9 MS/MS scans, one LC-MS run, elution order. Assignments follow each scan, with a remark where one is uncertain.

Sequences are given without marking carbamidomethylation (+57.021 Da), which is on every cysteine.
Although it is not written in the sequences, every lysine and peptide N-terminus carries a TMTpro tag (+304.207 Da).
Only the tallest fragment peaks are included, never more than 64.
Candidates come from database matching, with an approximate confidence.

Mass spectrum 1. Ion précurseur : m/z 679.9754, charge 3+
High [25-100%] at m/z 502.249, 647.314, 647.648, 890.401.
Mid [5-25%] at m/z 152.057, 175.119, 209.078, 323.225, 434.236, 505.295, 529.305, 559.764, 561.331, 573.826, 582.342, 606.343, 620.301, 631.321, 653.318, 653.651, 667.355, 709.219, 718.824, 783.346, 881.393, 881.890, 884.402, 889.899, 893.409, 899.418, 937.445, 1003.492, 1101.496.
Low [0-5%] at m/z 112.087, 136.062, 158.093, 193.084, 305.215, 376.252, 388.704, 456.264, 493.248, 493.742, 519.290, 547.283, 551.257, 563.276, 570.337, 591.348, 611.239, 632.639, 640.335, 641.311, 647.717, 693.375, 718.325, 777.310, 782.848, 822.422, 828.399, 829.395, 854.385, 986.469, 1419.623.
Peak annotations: 112.087 [imm R-NH3] | 158.093 [y1-NH3] | 175.119 [y1] | 305.215 [cleaved tag] | 376.252 [b1] | 388.704 [y7^2] | 434.236 [y4] | 502.249 [y10-H3PO4^2] | 505.295 [b2] | 559.764 [y11-H3PO4^2] | 563.276 [y5] | 606.343 [b3] | 620.301 [y6] | 647.314 [p-H3PO4^3] | 647.648 [p-H3PO4^3 isotope] | 693.375 [b4] | 718.325 [y14-H3PO4^2] | 718.824 [y14-H3PO4^2 isotope] | 782.848 [y15-H3PO4^2] | 783.346 [y15-H3PO4^2 isotope] | 822.422 [b5] | 937.445 [b6] | 1003.492 [y10-H3PO4]
Rank 1: AETSEDSAS[+79.9663]RGETTGR, low or AETSEDS[+79.9663]ASRGETTGR, low
The peaks do not settle the modification site.
Species: Homo sapiens

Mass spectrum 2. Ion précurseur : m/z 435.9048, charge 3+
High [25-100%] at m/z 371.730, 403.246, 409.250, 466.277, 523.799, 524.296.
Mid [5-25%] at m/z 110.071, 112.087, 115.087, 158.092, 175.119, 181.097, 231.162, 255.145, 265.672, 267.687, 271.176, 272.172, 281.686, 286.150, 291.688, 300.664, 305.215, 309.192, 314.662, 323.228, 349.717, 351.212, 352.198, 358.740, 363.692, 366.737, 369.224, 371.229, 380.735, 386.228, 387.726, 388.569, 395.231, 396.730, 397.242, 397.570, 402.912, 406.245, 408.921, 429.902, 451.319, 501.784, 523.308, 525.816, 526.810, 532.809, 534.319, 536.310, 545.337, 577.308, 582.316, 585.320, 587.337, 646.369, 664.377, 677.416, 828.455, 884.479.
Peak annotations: 112.087 [imm R-NH3] | 158.092 [y1-NH3] | 175.119 [y1] | 231.162 [b1^2] | 255.145 [y2-NH3] | 272.172 [y2] | 281.686 [b2^2] | 305.215 [cleaved tag] | 351.212 [y3-H2O] | 352.198 [y3-NH3] | 369.224 [y3] | 371.730 [b4-H3PO4^2] | 403.246 [p-H3PO4^3] | 429.902 [p-H2O^3] | 466.277 [y4] | 545.337 [b2-NH3] | 646.369 [y6-H3PO4]
Rank 1: RTPT[+79.9663]PPPR, very high
Molecular formula: C48[13C]7H94N15[15N]2O17P
Bonds covered: 6 of 7
Species: Homo sapiens

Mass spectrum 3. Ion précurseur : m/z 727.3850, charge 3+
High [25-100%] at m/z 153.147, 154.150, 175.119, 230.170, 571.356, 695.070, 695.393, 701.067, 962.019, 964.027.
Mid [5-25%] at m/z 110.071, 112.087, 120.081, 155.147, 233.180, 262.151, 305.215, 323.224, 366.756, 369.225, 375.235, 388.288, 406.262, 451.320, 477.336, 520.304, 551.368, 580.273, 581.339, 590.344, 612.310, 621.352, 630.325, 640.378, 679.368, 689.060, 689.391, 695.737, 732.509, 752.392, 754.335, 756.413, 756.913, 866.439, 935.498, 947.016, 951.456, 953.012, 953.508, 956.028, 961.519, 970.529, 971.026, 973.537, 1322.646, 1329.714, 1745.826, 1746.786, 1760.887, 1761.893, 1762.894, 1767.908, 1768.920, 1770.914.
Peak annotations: 112.087 [imm R-NH3] | 175.119 [y1] | 262.151 [y2] | 305.215 [cleaved tag] | 375.235 [y3] | 406.262 [b1] | 520.304 [b2] | 571.356 [y5] | 621.352 [b3] | 640.378 [y6-H3PO4] | 752.392 [b4] | 756.413 [b9-H3PO4^2] | 866.439 [b5]
Rank 1: TNTMNGSKS[+79.9663]PVISR, high
Molecular formula: C76[13C]14H157N22[15N]4O31PS
Bonds covered: 9 of 13
Species: Homo sapiens

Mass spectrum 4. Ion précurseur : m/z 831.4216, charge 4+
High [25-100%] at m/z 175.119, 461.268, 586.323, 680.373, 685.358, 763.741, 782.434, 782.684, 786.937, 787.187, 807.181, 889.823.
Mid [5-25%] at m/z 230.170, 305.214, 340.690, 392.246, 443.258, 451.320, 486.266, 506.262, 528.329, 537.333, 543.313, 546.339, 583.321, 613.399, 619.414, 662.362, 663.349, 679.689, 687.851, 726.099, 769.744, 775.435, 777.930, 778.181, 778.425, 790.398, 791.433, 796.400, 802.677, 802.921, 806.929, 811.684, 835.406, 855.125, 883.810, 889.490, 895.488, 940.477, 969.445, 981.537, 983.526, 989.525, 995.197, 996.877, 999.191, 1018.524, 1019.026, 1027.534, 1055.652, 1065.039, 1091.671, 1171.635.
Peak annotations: 175.119 [y1] | 305.214 [cleaved tag] | 340.690 [y6^2] | 392.246 [b1] | 461.268 [b2-H3PO4] | 486.266 [y4] | 506.262 [internal PPPVD] | 583.321 [y5] | 586.323 [b5-H3PO4^2] | 662.362 [y6-H2O] | 663.349 [y6-NH3] | 680.373 [y6] | 685.358 [y18^3] | 806.929 [p-H3PO4^4] | 807.181 [p-H3PO4^4 isotope] | 969.445 [y8] | 1018.524 [y18-H2O^2] | 1019.026 [y18-NH3^2] | 1027.534 [y18^2] | 1171.635 [b5-H3PO4]
Rank 1: SS[+79.9663]PKT[+79.9663]PPRRPVPVADCEPPPVDR, high
Molecular formula: C126[13C]14H232N36[15N]4O46P2S
Bonds covered: 7 of 22
Species: Homo sapiens

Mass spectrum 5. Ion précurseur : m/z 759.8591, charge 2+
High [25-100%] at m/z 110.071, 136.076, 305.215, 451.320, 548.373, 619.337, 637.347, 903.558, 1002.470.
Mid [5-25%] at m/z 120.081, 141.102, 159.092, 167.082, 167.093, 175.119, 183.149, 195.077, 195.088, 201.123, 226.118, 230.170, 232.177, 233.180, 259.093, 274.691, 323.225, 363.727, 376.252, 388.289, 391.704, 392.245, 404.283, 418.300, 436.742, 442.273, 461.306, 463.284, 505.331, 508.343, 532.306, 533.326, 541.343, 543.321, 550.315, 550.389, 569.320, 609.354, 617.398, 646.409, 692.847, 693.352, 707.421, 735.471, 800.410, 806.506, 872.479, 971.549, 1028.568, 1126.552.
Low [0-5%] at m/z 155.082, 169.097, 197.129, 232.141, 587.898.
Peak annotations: 305.215 [cleaved tag] | 392.245 [b1] | 451.320 [y1] | 532.306 [b3-H2O] | 548.373 [y2] | 550.315 [b3] | 609.354 [a4] | 617.398 [y3-H3PO4] | 619.337 [b4-H2O] | 637.347 [b4]
Rank 1: SSASS[+79.9663]S[+79.9663]PK, moderate or SSAS[+79.9663]SS[+79.9663]PK, very low
The peaks do not settle the modification site.
Species: Homo sapiens

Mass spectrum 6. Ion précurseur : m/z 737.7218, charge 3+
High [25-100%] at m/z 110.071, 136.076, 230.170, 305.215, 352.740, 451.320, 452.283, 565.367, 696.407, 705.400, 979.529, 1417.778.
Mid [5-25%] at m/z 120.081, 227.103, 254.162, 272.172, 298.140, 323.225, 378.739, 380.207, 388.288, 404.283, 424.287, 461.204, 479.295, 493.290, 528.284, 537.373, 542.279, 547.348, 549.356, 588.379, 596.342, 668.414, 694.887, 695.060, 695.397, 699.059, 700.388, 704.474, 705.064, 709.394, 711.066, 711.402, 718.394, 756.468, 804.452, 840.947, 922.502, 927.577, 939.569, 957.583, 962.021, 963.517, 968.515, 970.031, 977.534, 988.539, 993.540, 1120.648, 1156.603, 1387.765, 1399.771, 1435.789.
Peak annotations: 120.081 [imm F] | 136.076 [imm Y] | 227.103 [internal PE] | 254.162 [internal PR] | 298.140 [internal PEA] | 305.215 [cleaved tag] | 352.740 [y3^2] | 424.287 [a1] | 451.320 [y1] | 452.283 [b1] | 461.204 [internal PEAY] | 479.295 [y6-H3PO4^2] | 528.284 [y6^2] | 537.373 [a2] | 565.367 [b2] | 596.342 [y8-H3PO4^2] | 668.414 [a3] | 696.407 [b3] | 704.474 [y3] | 705.064 [p-H3PO4^3] | 705.400 [p-H3PO4^3 isotope] | 709.394 [y10-H3PO4^2] | 922.502 [b5] | 957.583 [y6-H3PO4] | 993.540 [b6] | 1120.648 [y7-H3PO4] | 1156.603 [b7] | 1417.778 [y10-H3PO4]
Rank 1: FLMPEAYPSS[+79.9663]PRK, high or FLMPEAYPS[+79.9663]SPRK, very low
The peaks do not settle the modification site.
Molecular formula: C86[13C]14H158N19[15N]4O28PS
Bonds covered: 8 of 12
Species: Homo sapiens

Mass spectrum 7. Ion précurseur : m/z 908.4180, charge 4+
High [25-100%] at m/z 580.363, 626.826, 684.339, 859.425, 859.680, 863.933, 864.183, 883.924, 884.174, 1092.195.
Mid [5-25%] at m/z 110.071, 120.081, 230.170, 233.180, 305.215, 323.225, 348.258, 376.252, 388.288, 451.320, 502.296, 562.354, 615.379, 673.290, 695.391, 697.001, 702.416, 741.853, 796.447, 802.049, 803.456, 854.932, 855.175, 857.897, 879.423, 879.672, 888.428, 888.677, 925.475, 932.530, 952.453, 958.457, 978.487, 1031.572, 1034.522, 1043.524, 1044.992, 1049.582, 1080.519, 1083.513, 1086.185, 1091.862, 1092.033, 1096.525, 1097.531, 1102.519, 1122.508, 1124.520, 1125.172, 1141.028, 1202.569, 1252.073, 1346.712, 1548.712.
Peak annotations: 120.081 [imm F] | 305.215 [cleaved tag] | 348.258 [a1] | 376.252 [b1] | 451.320 [y1] | 502.296 [b3-H3PO4] | 562.354 [y2-H2O] | 580.363 [y2] | 615.379 [b4-H3PO4] | 626.826 [y8^2] | 684.339 [y9^2] | 695.391 [y3] | 702.416 [b5-H3PO4] | 741.853 [y10^2] | 803.456 [b6-H3PO4] | 857.897 [y12-H3PO4^2] | 883.924 [p-H3PO4^4] | 884.174 [p-H3PO4^4 isotope] | 925.475 [y5] | 1031.572 [b8-H3PO4] | 1044.992 [y15-H3PO4^2] | 1083.513 [b17-H3PO4^2] | 1102.519 [y16-H3PO4^2] | 1141.028 [b18-H3PO4^2] | 1202.569 [y18-H3PO4^2] | 1346.712 [b11-H3PO4]
Rank 1: AGS[+79.9663]ISTLDSLDFARYS[+79.9663]DDGNRETDEK, high or AGSIS[+79.9663]TLDSLDFARYS[+79.9663]DDGNRETDEK, very low
The peaks do not settle the modification site.
Molecular formula: C134[13C]14H236N36[15N]4O61P2
Bonds covered: 8 of 25
Species: Homo sapiens

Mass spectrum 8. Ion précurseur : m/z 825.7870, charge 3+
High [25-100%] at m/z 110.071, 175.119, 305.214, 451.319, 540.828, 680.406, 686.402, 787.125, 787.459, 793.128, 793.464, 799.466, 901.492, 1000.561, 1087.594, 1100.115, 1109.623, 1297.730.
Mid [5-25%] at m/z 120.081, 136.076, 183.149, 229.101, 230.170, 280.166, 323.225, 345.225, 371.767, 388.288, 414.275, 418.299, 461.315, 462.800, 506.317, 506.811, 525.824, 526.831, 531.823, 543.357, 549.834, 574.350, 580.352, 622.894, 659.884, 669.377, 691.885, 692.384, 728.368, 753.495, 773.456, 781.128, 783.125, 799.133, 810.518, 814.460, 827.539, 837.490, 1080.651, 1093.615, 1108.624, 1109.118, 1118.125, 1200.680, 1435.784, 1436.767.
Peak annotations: 175.119 [y1] | 229.101 [internal PM] | 305.214 [cleaved tag] | 345.225 [y3] | 414.275 [b5^2] | 461.315 [b1] | 462.800 [b6^2] | 506.317 [b7^2] | 540.828 [b8-H3PO4^2] | 543.357 [b2-NH3] | 669.377 [y6-NH3] | 686.402 [y6] | 753.495 [b4-NH3] | 793.128 [p-H3PO4^3] | 793.464 [p-H3PO4^3 isotope] | 810.518 [b5-NH3] | 814.460 [y7] | 827.539 [b5] | 901.492 [y8] | 1000.561 [y9] | 1080.651 [b8-H3PO4] | 1087.594 [y10] | 1200.680 [y11] | 1297.730 [y12]
Rank 1: RVPLGPSS[+79.9663]PLSVSQPMLGIR, very high
Molecular formula: C100[13C]7H185N28[15N]2O32PS
Bonds covered: 13 of 19
Species: Homo sapiens

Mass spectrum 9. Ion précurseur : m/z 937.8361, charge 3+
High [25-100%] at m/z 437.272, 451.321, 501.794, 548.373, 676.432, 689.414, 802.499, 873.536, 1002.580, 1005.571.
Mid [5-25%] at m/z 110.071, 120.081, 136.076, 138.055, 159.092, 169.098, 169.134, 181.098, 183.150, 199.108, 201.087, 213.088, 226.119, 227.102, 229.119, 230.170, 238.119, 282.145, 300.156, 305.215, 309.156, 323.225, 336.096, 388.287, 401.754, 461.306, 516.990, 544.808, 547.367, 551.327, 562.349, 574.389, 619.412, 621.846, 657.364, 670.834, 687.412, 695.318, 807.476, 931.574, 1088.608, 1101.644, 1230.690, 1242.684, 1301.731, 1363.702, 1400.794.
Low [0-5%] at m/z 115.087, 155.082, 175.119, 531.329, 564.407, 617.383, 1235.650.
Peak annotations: 155.082 [internal PG] | 169.098 [internal AP] | 181.098 [internal PT-H2O] | 199.108 [internal PT] | 201.087 [internal AE] | 226.119 [internal APG] | 229.119 [internal ID] | 300.156 [internal DLA] | 305.215 [cleaved tag] | 336.096 [internal PGT[+79.9663]] | 451.321 [y1] | 461.306 [b2] | 544.808 [y8-H3PO4^2] | 548.373 [y2] | 574.389 [b3] | 619.412 [y3] | 621.846 [y10-H3PO4^2] | 657.364 [y11-H3PO4^2] | 670.834 [y10^2] | 676.432 [y4] | 689.414 [b4] | 802.499 [b5] | 807.476 [y5] | 873.536 [b6] | 1002.580 [b7] | 1005.571 [y7] | 1088.608 [y8-H3PO4] | 1101.644 [b8] | 1230.690 [b9] | 1242.684 [y10-H3PO4] | 1301.731 [b10] | 1400.794 [b11]
Rank 1: GVIDLAEVEAVAPGT[+79.9663]PTMGAPK, very high
Molecular formula: C109[13C]14H206N25[15N]4O40PS
Bonds covered: 17 of 21
Species: Homo sapiens

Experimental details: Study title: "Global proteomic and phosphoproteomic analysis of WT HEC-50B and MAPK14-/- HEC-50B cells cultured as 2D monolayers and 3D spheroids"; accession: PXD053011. Source organism: Homo sapiens. The study asks how 3D spheroid culture, which mimics malignant peritoneal effusion, changes the proteome and phosphoproteome of high grade endometrial carcinoma cells, and whether the kinase MAPK14 (p38a) is needed for these changes. Wild type and MAPK14 knockout HEC-50B cells were grown as 2D monolayers or 3D spheroids for 12 days in biological triplicate, then TMTpro 16plex labelled and pooled. These runs are the phosphopeptide-enriched fractions of the pooled plex. Experimental condition: strain: HEC-50B; material: cells; time: 12 days culture; extract: phosphopeptides (Fe-NTA enrichment); mixed conditions: wild type and MAPK14 knockout, 2D monolayer and 3D spheroid; fraction: 2. Protease for the digest: trypsin. Spectra from Orbitrap Exploris 480, fragmentation method HCD.